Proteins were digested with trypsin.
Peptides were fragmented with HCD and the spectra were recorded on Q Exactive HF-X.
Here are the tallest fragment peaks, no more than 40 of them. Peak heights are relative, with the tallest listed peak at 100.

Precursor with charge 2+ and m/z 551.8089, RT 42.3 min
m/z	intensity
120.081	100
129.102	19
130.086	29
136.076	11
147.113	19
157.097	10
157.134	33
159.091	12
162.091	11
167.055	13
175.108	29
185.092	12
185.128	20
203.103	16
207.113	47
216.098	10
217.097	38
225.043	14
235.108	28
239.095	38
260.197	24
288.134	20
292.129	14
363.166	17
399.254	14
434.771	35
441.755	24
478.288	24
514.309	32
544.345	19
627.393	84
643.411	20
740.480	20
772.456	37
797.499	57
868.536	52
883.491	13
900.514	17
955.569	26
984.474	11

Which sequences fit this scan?
TTQEVANVLK
Estimated confidence: 99%
Not ruled out: nothing close

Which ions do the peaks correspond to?
y1-H2O = 129.10, y1-NH3 = 130.09, y1 = 147.11, a2 = 175.11, b2-H2O = 185.09, b2 = 203.10, y2 = 260.20, y8-H2O++ = 441.76, y5 = 544.35, y6 = 643.41, y7 = 772.46, y8-NH3 = 883.49, y8 = 900.51

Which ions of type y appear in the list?
y1, y2, y5, y6, y7 and y8.

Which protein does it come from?
D-lactate dehydrogenase (A0A0F7STB0), residues 92 to 101.

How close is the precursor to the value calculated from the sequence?
Theoretical m/z 551.8088; mass error +0.2 ppm.

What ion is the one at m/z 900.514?
The signal at m/z 900.514 corresponds to y8, namely the last 8 residues (QEVANVLK), charge 1+.